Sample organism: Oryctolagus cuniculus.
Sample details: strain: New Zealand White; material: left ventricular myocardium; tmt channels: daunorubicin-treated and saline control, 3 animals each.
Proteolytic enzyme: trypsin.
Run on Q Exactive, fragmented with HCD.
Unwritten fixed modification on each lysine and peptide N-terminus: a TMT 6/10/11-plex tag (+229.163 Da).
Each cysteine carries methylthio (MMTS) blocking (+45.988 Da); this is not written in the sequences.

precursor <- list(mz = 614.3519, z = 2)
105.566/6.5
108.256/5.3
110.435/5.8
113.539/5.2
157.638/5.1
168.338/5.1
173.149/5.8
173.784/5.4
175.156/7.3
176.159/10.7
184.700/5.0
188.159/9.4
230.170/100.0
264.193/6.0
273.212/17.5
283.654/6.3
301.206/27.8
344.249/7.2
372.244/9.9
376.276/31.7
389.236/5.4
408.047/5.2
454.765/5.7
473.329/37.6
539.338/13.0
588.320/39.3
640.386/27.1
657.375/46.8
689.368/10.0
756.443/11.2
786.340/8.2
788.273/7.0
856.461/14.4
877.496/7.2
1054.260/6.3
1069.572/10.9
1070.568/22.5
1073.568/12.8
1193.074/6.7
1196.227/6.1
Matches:
- AATDTYK - confident, 99%
Mods: only the fixed ones; Elemental formula: C49[13C]8H92N10[15N]2O17; Error: -1.6 ppm; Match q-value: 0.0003; Protein match: Lymphocyte antigen 96 (TMEM70, A0A5F9CW20); Taxon: Oryctolagus cuniculus; Neutral mass: 1226.689 Da
Fragment matches:
105.566/6.5 ?
108.256/5.3 ?
110.435/5.8 ?
113.539/5.2 ?
157.638/5.1 ?
168.338/5.1 ?
173.149/5.8 ?
173.784/5.4 ?
175.156/7.3 ?
176.159/10.7 ?
184.700/5.0 ?
188.159/9.4 ?
230.170/100.0 tag ion
264.193/6.0 ?
273.212/17.5 a1
283.654/6.3 ?
301.206/27.8 b1
344.249/7.2 a2
372.244/9.9 b2
376.276/31.7 y1
389.236/5.4 ?
408.047/5.2 ?
454.765/5.7 ?
473.329/37.6 ?
539.338/13.0 y2
588.320/39.3 b4
640.386/27.1 y3
657.375/46.8 ?
689.368/10.0 b5
756.443/11.2 ?
786.340/8.2 ?
788.273/7.0 ?
856.461/14.4 y5
877.496/7.2 ?
1054.260/6.3 ?
1069.572/10.9 ?
1070.568/22.5 ?
1073.568/12.8 ?
1193.074/6.7 ?
1196.227/6.1 ?